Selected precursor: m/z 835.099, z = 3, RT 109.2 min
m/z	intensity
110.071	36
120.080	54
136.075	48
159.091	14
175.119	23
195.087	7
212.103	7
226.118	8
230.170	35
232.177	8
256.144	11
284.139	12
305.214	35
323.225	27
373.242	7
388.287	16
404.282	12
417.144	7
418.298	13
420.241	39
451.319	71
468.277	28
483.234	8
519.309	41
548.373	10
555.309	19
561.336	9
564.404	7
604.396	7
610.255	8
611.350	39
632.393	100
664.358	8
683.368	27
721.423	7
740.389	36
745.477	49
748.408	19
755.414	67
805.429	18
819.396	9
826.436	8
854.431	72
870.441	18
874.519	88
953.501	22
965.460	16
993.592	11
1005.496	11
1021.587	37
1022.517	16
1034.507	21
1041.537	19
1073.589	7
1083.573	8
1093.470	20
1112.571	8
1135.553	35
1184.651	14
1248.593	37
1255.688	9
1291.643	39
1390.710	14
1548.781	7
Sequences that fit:
1) [+304.2071]-DVLIEFYAPWC[+57.0215]GHC[+57.0215]K[+304.2071] (almost certain)
Formula: C103[13C]14H173N23[15N]4O29S2 | Monoisotopic mass: 2502.2685 Da | Measured neutral mass: 2502.275 Da | Order not shown by the fragments: P9-W10
Annotation:
immonium H	110.071
immonium F	120.080
immonium Y	136.075
immonium W	159.091
int. GH	195.087
int. PW-CO	256.144
int. PW	284.139
intact tag	305.214
b1	420.241
y1	451.319
y5++	483.234
b2	519.309
a3	604.396
y2	611.350
b3	632.393
b4	745.477
y3	748.408
y4	805.429
b5	874.519
y5	965.460
a6	993.592
b6	1021.587
b7	1184.651
y7	1248.593
b8	1255.688

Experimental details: The sample originates from Mus musculus. The protease here was trypsin. Data were collected on Orbitrap Fusion Lumos.